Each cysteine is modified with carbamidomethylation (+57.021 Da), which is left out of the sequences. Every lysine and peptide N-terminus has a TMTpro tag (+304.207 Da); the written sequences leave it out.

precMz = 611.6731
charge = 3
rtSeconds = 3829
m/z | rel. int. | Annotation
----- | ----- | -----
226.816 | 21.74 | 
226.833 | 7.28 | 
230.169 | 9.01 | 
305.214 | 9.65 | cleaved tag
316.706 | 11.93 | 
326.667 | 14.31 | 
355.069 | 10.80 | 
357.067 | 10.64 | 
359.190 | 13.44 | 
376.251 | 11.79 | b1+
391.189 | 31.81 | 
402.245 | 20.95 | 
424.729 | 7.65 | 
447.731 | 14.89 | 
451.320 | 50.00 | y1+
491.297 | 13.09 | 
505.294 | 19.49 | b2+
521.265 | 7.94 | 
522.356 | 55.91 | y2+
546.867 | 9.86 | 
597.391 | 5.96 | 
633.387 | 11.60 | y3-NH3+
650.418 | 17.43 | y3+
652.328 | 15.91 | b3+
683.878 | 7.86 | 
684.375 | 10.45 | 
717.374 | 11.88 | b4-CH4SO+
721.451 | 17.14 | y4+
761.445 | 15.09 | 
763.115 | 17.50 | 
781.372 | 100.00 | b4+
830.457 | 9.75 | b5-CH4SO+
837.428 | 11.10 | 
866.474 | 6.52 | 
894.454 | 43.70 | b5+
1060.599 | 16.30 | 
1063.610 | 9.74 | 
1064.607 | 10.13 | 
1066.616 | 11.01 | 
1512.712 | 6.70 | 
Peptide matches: {"AEM(ox)ELFAAQAK": "very strong"}
Elemental formula: C69[13C]14H135N15[15N]4O24S
Matched intensity: 53%
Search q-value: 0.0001

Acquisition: The enzyme used for digestion was trypsin. Run on Orbitrap Fusion Lumos.